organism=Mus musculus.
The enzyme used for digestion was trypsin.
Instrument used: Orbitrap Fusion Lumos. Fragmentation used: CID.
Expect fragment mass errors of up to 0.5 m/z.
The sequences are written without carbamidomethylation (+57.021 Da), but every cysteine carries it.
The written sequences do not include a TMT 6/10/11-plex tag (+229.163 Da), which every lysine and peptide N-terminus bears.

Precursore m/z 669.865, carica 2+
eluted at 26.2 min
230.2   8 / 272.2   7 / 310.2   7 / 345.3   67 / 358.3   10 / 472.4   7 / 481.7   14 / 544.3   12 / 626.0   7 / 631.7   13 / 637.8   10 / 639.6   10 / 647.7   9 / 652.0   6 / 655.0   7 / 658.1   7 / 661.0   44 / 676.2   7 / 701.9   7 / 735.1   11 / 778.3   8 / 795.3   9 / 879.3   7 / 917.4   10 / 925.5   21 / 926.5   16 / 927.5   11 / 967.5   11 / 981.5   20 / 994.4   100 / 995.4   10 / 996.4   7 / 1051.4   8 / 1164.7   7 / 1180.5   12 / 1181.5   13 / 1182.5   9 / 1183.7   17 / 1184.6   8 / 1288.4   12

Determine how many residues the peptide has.
10 amino acid residues.

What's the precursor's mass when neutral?
That works out to 1337.715 Da: (m/z − 1.00728) × 2.

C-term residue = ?
Arginine, symbol R.

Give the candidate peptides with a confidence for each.
QSVSFTDGLR
ID confidence: high, 99%

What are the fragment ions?
* 994.4 = b(7)
* 345.3 = y(3)
* 661.0 = parent-H2O²⁺
* 981.5 = y(9)
* 544.3 = b(3)
* 995.4 = b(7) 13C
* 358.3 = b(1)
* 795.3 = y(7)
* 778.3 = b(5) or y(7)-NH3
* 1051.4 = b(8)
* 272.2 = y(5)-H2O²⁺
* 879.3 = b(6)
* 1164.7 = b(9)